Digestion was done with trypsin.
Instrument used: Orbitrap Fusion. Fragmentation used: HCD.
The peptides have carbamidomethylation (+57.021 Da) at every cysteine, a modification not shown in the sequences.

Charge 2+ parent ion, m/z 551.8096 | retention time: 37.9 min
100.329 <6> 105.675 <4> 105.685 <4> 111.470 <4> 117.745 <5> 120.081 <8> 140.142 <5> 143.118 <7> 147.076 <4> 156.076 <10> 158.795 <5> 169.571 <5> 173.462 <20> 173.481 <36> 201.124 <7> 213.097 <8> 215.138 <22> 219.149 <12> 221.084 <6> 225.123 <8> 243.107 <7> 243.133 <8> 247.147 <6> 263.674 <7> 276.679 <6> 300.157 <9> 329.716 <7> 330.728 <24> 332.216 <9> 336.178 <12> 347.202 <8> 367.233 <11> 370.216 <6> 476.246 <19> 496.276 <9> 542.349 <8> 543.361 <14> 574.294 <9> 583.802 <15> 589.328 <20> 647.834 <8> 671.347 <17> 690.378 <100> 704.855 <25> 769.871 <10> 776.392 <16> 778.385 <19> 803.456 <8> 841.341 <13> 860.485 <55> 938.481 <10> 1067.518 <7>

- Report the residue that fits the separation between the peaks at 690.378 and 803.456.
  That is a gap of 113.078, so it matches leucine or isoleucine (L/I) (residue mass 113.084).

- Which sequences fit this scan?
  ELGITLEATR (confident)

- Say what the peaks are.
  347.202 (y3), 476.246 (y4), 589.328 (y5), 690.378 (y6), 803.456 (y7), 860.485 (y8), 243.133 (b2), 300.157 (b3), 225.123 (b2-H2O), 496.276 (b5-H2O), 215.138 (a2)